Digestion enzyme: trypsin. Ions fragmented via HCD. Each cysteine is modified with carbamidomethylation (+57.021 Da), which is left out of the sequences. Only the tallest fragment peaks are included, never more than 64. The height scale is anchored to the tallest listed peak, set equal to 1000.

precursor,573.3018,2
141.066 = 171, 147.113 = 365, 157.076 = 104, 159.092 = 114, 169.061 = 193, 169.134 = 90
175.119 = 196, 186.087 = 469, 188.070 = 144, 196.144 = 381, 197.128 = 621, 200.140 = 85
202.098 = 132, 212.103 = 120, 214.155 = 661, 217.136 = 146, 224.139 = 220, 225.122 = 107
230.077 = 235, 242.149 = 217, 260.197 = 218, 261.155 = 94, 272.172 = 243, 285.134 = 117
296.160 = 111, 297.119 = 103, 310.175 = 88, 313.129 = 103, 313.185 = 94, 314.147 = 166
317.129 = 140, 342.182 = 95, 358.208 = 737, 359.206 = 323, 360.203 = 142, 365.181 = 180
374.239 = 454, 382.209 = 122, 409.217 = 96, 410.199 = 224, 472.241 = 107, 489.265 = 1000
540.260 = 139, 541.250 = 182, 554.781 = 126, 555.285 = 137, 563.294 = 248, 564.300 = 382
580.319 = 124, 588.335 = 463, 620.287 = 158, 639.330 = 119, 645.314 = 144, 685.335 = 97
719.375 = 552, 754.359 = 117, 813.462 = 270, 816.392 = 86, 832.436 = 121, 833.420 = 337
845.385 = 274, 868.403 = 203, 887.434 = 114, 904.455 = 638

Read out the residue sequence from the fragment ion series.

The precursor, m/z 573.3018 with charge state 2+, has neutral mass 1144.589 Da.

y series read C-terminus first; origin at water plus a proton (19.018):
y1 147.113: +128.095 = K
y2 260.197: +113.084 = L/I
y3 374.239: +114.042 = N
y4 489.265: +115.026 = a mass that would fit D
y5 588.335: +99.070 = V
y6 719.375: +131.040 = M
y7 833.420: +114.045 = N
y8 904.455: +71.035 = A
From the end of the y ladder to the whole peptide (MH+): 241.14 = a gap consistent with L/I + Q

The b-ion series, read from the N-terminus, with a start of 1.007 (one proton):
b2 242.149: +241.142 = a gap consistent with L/I + Q
b3 313.185: +71.036 = A

Putting the steps together: [241.142]ANMV[115.026]NLK. This is not a full sequence. Each L may be isoleucine.

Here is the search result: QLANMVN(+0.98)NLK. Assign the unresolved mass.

QL weighs 241.143, for the gap of 241.142.
N(+0.98) weighs 115.027, for the gap of 115.026.
Total: 1144.591 Da calculated, 1144.589 Da from the precursor.

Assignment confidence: probable
Next best: QLANMVNN(+0.98)LK - unlikely
What each peak is (first sequence): 147.113 -> y1; 260.197 -> y2; 374.239 -> y3; 489.265 -> y4; 588.335 -> y5; 719.375 -> y6; 833.420 -> y7; 904.455 -> y8; 242.149 -> b2; 313.185 -> b3; 472.241 -> y4-NH3; 816.392 -> y7-NH3; 887.434 -> y8-NH3; 224.139 -> b2-H2O; 225.122 -> b2-NH3; 296.160 -> b3-NH3; 409.217 -> b4-H2O; 410.199 -> b4-NH3; 540.260 -> b5-H2O; 639.330 -> b6-H2O; 754.359 -> b7-H2O; 868.403 -> b8-H2O; 214.155 -> a2; 564.300 -> prec-H2O^2+; 186.087 -> internal AN; 230.077 -> internal N(+0.98)N; 317.129 -> internal ANM